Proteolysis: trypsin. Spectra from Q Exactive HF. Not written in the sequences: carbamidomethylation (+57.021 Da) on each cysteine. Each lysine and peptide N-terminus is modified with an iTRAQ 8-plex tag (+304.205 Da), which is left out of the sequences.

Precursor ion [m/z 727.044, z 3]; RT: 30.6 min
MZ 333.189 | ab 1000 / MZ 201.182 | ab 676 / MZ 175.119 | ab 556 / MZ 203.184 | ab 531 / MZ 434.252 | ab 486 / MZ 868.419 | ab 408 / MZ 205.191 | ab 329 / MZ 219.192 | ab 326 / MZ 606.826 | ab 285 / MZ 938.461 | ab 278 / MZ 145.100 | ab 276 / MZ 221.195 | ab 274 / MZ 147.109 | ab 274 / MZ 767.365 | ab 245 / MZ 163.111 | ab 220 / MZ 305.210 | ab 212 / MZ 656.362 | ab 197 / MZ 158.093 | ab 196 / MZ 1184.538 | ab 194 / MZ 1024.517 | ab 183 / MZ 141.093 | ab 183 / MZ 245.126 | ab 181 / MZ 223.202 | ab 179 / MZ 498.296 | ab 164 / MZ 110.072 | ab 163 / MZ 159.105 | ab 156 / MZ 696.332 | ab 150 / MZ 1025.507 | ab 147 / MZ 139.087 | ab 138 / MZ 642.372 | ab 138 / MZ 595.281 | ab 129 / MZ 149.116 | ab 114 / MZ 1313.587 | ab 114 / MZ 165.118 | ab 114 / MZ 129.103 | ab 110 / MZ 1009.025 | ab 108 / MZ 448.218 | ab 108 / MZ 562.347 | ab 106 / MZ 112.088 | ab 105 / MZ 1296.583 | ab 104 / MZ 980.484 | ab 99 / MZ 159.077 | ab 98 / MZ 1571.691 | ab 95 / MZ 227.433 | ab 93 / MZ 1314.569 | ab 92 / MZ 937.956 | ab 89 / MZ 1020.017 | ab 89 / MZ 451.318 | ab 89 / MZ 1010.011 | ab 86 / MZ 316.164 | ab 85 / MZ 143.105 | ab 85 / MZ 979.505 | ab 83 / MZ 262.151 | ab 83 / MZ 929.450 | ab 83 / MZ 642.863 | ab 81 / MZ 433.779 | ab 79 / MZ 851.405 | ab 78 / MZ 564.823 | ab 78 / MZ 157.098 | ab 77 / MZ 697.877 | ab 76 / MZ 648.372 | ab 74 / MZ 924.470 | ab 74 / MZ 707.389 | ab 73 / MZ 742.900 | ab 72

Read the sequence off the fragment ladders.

The precursor appears at m/z 727.044 with charge 3+; its neutral mass is 2178.110 Da.

In the y series, reading runs from the C-terminus and begins at water plus a proton (19.018):
y1 175.119: +156.101 = R
y2 262.151: +87.032 = S
y3 333.189: +71.038 = A
y4 448.218: +115.029 = D
y5 595.281: +147.063 = F
y6 696.332: +101.051 = T
y7 767.365: +71.033 = A
y8 868.419: +101.054 = T
y? 1024.517: +156.098 = a gap that may be R, or G + V (this step gives no order)
y? 1184.538: +160.021 = C(+57.02)
y? 1313.587: +129.049 = E
Whole peptide (MH+) minus the last y ion: 865.53 = a gap that may be E + K(+304.21), after taking off the terminal +304.21 (this step gives no order)

That gives {865.53}EC{156.098}TATFDASR; these steps do not settle the rest.

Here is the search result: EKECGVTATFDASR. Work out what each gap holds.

865.53: [iTRAQ8plex]-EK[iTRAQ8plex], 865.548 by calculation
156.098: GV, 156.090 by calculation
The whole peptide comes to 2178.120 Da, against 2178.110 measured.

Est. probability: 0.99
Annotated peaks:
- y3, 333.189
- y1, 175.119
- b1, 434.252
- y8, 868.419
- b5 2+, 606.826
- y7, 767.365
- b6 2+, 656.362
- y1-NH3, 158.093
- y11, 1184.538
- y10, 1024.517
- y2-NH3, 245.126
- b3 2+, 498.296
- y6, 696.332
- y5, 595.281
- y12, 1313.587
- internal GV-CO, 129.103
- y4, 448.218
- internal KE, 562.347
- imm R-NH3, 112.088
- internal AS, 159.077
- y3-NH3, 316.164
- y2, 262.151
- b2 2+, 433.779
- y8-NH3, 851.405
- internal GV, 157.098
- b7-H2O 2+, 697.877